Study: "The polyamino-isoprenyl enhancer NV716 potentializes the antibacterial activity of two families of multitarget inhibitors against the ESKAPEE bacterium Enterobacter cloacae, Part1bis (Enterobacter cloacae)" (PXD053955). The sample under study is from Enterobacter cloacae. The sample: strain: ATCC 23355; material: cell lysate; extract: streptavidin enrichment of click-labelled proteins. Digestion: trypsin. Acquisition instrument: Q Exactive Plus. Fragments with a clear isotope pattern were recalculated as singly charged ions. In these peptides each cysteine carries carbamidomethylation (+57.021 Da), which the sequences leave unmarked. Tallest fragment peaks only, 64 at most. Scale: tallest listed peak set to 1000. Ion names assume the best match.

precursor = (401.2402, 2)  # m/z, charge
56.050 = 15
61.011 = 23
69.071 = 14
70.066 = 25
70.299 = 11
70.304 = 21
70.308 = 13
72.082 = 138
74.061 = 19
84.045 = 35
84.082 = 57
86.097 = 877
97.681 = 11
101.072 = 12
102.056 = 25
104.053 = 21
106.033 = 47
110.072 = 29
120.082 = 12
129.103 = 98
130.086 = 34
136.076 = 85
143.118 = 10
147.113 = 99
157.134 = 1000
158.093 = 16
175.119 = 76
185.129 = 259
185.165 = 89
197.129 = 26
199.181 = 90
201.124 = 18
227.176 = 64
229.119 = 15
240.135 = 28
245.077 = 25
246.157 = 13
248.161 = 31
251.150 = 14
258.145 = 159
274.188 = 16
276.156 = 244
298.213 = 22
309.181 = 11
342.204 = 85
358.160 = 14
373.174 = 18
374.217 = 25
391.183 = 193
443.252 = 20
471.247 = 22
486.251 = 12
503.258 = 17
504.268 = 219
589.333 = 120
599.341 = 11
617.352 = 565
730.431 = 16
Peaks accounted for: y1 at 147.113, y2 at 276.156, y3 at 391.183, y4 at 504.268, y5 at 617.352, y5++ at 309.181, y6 at 730.431, b2 at 185.129, b3 at 298.213, y1-H2O at 129.103, y1-NH3 at 130.086, y2-H2O at 258.145, y3-H2O at 373.174, y5-H2O at 599.341, a2 at 157.134, internal IL-CO at 199.181, internal LD-CO at 201.124, internal IL at 227.176, internal LD at 229.119, internal DE at 245.077, internal LLD at 342.204, internal LDE at 358.160, internal LLDE at 471.247, E-H2O immonium at 84.045, K-NH3 immonium at 84.082, L/I immonium at 86.097, E immonium at 102.056
Ranking:
- AILLDEK	firm, 99%
Mods: none | Formula: C36H64N8O12 | Calculated mass: 800.4644 Da | Explained intensity: 81% | Backbone bonds with an ion: 6 of 6 | Order not fixed by the main ion series: none